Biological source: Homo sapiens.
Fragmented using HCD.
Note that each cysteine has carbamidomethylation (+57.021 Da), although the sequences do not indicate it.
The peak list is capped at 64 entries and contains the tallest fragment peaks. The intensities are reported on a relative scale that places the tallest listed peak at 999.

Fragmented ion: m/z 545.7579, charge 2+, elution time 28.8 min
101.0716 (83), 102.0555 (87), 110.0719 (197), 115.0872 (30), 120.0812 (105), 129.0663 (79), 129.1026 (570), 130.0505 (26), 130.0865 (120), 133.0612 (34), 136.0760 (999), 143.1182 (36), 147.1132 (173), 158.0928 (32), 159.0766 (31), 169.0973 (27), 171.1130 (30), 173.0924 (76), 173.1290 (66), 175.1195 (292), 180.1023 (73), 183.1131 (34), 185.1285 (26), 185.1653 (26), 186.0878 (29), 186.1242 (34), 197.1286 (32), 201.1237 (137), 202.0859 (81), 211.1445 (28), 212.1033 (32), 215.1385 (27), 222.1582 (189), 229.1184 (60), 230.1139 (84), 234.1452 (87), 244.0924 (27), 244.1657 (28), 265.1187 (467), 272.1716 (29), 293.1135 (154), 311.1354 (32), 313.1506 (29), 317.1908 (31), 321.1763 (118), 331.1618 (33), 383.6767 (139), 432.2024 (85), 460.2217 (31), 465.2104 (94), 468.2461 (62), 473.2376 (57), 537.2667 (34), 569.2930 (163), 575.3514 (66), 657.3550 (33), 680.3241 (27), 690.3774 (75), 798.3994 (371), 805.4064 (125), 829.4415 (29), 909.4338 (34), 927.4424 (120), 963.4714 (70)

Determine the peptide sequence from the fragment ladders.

The precursor is at m/z 545.7579, its charge is 2+, and its neutral mass is 1089.501 Da.

The y ions, taken from the C-terminus, build up from water plus a proton (19.018):
y1 147.1132: +128.0954 = K
y2 234.1452: +87.0320 = S
y3 321.1763: +87.0311 = S
y4 468.2461: +147.0698 = F
y5 569.2930: +101.0469 = T
y7 798.3994: +229.1064 = a gap consistent with Q + T
y8 927.4424: +129.0430 = E
Step from the final y ion to the whole peptide (MH+): 163.07 = Y

Combined: YE(229.1064 Da)TFSSK. These steps give only the mass of each gap.

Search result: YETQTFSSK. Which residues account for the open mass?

229.1064 = TQ (calculated 229.106)
Calculated mass 1089.498 Da; observed 1089.501 Da.

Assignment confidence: 0.99
Ion assignments:
y1 147.11
y2 234.15
y3 321.18
y4 468.25
y5 569.29
y7 798.40
y8 927.44
b2 293.11
y1-H2O 129.10
y1-NH3 130.09
y6-NH3 680.32
y8-H2O 909.43
a2 265.12
TQ-H2O internal 212.10
TQ internal 230.11
TQT-H2O internal 313.15
TQT internal 331.16
immonium Q 101.07
immonium E 102.06
immonium F 120.08
immonium Y 136.08